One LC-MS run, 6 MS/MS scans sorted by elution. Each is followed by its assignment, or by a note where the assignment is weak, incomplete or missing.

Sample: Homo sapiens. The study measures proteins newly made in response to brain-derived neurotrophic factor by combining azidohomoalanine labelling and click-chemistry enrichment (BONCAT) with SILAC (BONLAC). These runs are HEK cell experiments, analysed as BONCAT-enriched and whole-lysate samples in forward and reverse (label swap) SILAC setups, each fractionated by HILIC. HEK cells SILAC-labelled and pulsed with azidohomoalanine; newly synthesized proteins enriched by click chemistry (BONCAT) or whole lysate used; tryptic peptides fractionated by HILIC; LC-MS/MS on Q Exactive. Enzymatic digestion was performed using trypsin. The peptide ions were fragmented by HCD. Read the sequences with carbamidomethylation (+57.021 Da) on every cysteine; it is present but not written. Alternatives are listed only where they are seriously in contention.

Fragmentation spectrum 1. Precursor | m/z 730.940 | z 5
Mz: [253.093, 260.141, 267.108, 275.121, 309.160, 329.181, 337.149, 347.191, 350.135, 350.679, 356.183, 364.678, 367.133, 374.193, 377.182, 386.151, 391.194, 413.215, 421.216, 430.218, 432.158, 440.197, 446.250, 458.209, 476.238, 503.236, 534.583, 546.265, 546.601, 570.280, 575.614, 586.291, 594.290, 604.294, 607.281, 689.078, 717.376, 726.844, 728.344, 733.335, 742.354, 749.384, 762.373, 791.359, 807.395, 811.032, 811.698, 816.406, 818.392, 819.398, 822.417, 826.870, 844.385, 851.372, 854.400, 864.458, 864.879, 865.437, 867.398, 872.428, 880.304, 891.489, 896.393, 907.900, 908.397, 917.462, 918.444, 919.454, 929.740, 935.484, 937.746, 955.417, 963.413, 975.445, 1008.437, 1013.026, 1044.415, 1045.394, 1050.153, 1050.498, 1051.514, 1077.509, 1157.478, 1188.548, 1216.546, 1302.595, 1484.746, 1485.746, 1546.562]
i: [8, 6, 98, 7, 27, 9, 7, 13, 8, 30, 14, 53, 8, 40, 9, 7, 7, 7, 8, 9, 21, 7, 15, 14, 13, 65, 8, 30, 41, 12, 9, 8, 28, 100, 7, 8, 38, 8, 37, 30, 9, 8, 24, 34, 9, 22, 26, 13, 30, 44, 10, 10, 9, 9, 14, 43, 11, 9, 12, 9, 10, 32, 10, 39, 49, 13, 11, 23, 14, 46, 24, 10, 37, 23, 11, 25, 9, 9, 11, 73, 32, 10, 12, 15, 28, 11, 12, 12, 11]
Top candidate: VHHEPQLSDKVHNDAQSFDYDHDAFLGAEEAK with an M+1 precursor - very likely, 90%
Bond coverage: 18 of 31
Residues whose order the peaks leave open: V1-H3, P5-Q6, S8-K10, V11-D14, S17-D19, G27-A28, E30-K32
What each peak is:
ion	m/z
internal-DH	253.09
internal-HE	267.11
y3-H2O+	329.18
y3+	347.19
internal-SFD	350.14
y7-NH3++	350.68
b3-H2O+	356.18
b6++	364.68
internal-HND	367.13
b3+	374.19
b10+++	391.19
b7++	421.22
y4+	476.24
b4+	503.24
b14+++	546.27
b14+++ 13C	546.60
b10++	586.29
y11++	594.29
y6+	604.29
y7+	717.38
b6+	728.34
y13++	733.34
b15++	854.40
y8+	864.46
b22+++	867.40
y16++	907.90
y16++ 13C	908.40
y9-H2O+	917.46
b16++	918.44
y9+	935.48
y17-NH3++	963.41
y10+	1050.50
y12+	1302.60

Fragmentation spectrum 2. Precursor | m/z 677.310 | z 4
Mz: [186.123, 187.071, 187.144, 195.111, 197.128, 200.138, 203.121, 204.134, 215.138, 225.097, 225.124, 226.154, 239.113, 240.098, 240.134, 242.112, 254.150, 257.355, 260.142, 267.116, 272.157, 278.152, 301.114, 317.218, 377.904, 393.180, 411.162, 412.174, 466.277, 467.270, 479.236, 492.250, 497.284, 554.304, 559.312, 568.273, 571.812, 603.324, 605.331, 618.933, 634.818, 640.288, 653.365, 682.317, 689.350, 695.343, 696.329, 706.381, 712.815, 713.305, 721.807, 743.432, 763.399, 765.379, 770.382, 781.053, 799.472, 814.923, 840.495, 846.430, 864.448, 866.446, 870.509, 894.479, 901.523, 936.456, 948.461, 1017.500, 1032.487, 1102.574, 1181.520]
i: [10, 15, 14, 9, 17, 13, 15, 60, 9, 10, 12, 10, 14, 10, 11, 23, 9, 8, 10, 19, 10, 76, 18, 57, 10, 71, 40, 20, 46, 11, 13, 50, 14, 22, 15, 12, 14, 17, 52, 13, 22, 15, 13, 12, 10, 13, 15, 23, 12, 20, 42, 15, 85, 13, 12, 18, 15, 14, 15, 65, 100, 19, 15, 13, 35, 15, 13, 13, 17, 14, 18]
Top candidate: AKHTQENCETWGVN[+0.9840]GETGTLVDMK - likely, 80% or AKHTQENCETWGVNGETGTLVDMK with an M+1 precursor - long shot, 5%
What each peak is, assuming the first:
ion	m/z
internal-GE	187.07
internal-TL-CO	187.14
internal-TL-H2O	197.13
b2+	200.14
internal-TL	215.14
internal-HT	239.11
y2-H2O+	260.14
y2+	278.15
y3+	393.18
y4+	492.25
y5+	605.33
y6-NH3+	689.35
b6+	695.34
y6+	706.38
b12++	721.81
y7+	763.40
y8-H2O+	846.43
y8+	864.45

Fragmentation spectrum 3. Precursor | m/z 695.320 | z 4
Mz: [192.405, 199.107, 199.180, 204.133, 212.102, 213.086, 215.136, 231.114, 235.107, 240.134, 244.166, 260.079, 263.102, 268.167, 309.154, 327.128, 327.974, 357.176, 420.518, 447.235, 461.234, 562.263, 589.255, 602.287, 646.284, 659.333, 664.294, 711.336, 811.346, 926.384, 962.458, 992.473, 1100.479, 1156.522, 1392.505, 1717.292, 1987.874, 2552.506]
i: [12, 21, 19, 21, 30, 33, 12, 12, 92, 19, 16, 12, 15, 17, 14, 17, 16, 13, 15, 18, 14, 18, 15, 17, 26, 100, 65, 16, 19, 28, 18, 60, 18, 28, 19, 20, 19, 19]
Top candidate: DFKDGTFDPDNLEKYGFEPTQEGK with an M+1 precursor - very likely, 90%
Bond coverage: 7 of 23
Residues whose order the peaks leave open: D1-F2, K3-T6, F7-D8, P9-Y15, G16-E18, P19-T20, Q21-E22, G23-K24
What each peak is:
ion	m/z
internal-PT	199.11
y2+	204.13
internal-DP	213.09
a2+	235.11
b2+	263.10
internal-PDN	327.13
internal-NLE	357.18
y4+	461.23
b6-H2O+	646.28
y6+	659.33
b6+	664.29
b8+	926.38
y9+	992.47

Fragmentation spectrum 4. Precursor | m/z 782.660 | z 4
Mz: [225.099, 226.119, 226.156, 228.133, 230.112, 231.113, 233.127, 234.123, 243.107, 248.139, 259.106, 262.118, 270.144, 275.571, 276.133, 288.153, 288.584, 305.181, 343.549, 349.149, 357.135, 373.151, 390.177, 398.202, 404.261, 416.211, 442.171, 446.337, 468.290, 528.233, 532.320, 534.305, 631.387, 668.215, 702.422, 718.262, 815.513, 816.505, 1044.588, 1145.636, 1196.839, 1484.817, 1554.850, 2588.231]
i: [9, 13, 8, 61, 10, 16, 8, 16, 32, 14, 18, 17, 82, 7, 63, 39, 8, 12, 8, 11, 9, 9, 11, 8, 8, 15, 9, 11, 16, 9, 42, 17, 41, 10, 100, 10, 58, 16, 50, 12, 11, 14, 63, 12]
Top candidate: TSVQFQN[+0.9840]FSPTVVHPGDLQTQLAVQTKR - toss-up, 55% or TSVQFQ[+0.9840]NFSPTVVHPGDLQTQLAVQTKR - long shot, 30%
Localization is not certain.
What each peak is, assuming the first:
ion	m/z
internal-VQ	228.13
internal-QT	230.11
internal-QF-CO	248.14
b3-H2O+	270.14
internal-QF	276.13
b3+	288.15
b4-H2O+	398.20
y3+	404.26
b4+	416.21
y4+	532.32
internal-PTVVH	534.31
y5+	631.39
y6+	702.42
y7+	815.51
y19++	1044.59
y14+	1554.85

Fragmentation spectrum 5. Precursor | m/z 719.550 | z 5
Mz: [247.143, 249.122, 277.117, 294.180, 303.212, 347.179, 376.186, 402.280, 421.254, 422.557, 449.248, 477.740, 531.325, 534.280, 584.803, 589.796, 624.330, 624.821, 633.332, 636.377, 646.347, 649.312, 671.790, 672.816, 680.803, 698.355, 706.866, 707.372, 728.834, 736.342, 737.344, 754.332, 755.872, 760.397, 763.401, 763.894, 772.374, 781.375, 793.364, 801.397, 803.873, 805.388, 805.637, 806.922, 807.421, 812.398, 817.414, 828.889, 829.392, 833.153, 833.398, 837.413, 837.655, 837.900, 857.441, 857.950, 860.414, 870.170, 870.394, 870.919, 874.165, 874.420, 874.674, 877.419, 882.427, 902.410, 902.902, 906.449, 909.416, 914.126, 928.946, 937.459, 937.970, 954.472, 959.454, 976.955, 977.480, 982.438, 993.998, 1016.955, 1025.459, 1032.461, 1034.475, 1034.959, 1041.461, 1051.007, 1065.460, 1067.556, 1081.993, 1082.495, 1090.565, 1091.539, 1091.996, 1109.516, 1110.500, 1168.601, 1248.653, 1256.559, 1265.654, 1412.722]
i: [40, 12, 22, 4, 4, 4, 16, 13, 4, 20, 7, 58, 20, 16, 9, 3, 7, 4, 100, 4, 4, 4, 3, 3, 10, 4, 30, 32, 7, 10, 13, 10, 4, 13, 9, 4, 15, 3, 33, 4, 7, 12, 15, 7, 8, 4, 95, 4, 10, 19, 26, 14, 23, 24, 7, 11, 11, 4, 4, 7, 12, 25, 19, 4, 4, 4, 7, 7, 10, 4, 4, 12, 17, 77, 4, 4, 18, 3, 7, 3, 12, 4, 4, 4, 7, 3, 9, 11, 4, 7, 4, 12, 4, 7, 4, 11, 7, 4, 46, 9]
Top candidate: VFEMSQDKNLYHNLCTSLFPTIHGNDEVKR with an M+1 precursor - toss-up, 50% or VFEMSQDKN[+0.9840]LYHNLCTSLFPTIHGNDEVKR - long shot, 20% or VFEMSQ[+0.9840]DKNLYHNLCTSLFPTIHGNDEVKR - long shot, 10% or VFEMSQDKNLYHN[+0.9840]LCTSLFPTIHGNDEVKR - long shot, 10%
What each peak is, assuming the first:
ion	m/z
b2+	247.14
internal-FE-CO	249.12
internal-FE	277.12
y2+	303.21
b3+	376.19
y3+	402.28
y11+++	422.56
internal-PTIH	449.25
y8++	477.74
y4+	531.33
y9++	534.28
y10++	584.80
y11-H2O++	624.33
y11-NH3++	624.82
y11++	633.33
y5+	646.35
y12-NH3++	698.36
y12++	706.87
y12++ 13C	707.37
y6+	760.40
y13++	763.40
b13++	803.87
y14++	806.92
y14++ 13C	807.42
y7+	817.41
y15++	857.44
y15++ 13C	857.95
b14++	860.41
y16-NH3++	928.95
y16++	937.46
y8+	954.47
b16-NH3++	982.44
y17++	994.00
b17-H2O++	1025.46
b17++	1034.48
y9+	1067.56
b18-H2O++	1081.99
b18-NH3++	1082.50
y10+	1168.60
y11+	1265.65
y12+	1412.72
Likely interfering peptide: SFCSMAGPNLIAIGSSESAQK/3 at m/z 719.01, with y6+ 649.31, y7+ 736.34, y8+ 793.36, y9+ 906.45, y10+ 977.48, y11+ 1090.57

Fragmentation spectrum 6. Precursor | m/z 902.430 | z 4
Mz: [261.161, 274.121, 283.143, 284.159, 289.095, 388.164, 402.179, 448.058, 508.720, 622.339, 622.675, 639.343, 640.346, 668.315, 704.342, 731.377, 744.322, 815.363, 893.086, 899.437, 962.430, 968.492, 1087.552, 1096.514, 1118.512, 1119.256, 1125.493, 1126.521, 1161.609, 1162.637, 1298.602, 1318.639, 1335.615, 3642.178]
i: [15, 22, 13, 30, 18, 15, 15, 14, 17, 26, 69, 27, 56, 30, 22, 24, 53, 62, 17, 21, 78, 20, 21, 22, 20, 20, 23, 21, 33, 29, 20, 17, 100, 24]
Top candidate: TTVQ[+0.9840]CLLDSGADINRPNVSGATPLYFACSHGQR - long shot, 35% or TTVQCLLDSGADINRPN[+0.9840]VSGATPLYFACSHGQR - long shot, 10% or TTVQCLLDSGADIN[+0.9840]RPNVSGATPLYFACSHGQR - long shot, 10%
Localization is not certain.
What each peak is, assuming the first:
ion	m/z
b3-H2O+	284.16
y11++	668.32
b6+	704.34
y6+	744.32
y7+	815.36
y8+	962.43
y9+	1125.49
y11+	1335.62